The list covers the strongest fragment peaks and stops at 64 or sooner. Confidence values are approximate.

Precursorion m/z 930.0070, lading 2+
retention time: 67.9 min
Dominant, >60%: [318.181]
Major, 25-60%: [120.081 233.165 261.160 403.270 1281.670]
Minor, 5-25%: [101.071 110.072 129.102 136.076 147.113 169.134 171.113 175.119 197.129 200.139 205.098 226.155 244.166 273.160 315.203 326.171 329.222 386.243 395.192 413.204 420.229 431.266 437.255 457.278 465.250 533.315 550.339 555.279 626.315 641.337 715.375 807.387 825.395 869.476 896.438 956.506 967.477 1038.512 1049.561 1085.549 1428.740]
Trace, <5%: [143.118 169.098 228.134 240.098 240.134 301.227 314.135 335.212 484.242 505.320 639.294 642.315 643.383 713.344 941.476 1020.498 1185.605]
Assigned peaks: 147.113: y1; 244.166: y2; 315.203: y3; 386.243: y4; 457.278: y5; 643.383: y7; 869.476: y9; 956.506: y10; 1085.549: y11; 1281.670: y13; 641.337: y13²⁺; 1428.740: y14; 261.160: b2; 318.181: b3; 431.266: b4; 129.102: y1-H2O; 226.155: y2-H2O; 233.165: a2; 403.270: a4; 143.118: internal-GL-CO; 169.098: internal-AP; 169.134: internal-PV-CO; 171.113: internal-GL; 197.129: internal-PV; 205.098: internal-FG; 240.134: internal-AAP; 314.135: internal-ESP; 326.171: internal-PVE; 413.204: internal-PVES; 465.250: internal-FGLF; 484.242: internal-PESVA; 555.279: internal-PESVAA; 120.081: Imm-F
Possible sequences: {"LFGLFPVESPESVAAAPK": "almost certain, 99%"}
PTMs: none; Formula: C88H135N19O25; Mass error: +6.3 ppm; Intensity explained: 73%; Cleavages seen: 13 of 17; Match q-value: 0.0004; Protein: Chorion protein b at 7F, isoform A (Cp7Fb, Q9W3E8); Residues whose order the peaks leave open: L1-F2, P6-V7, P10-E11, S12-V13

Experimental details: Material from Drosophila melanogaster was analysed. Proteolysis was carried out with trypsin. The measurements used Q Exactive HF as the mass spectrometer and HCD for fragmentation.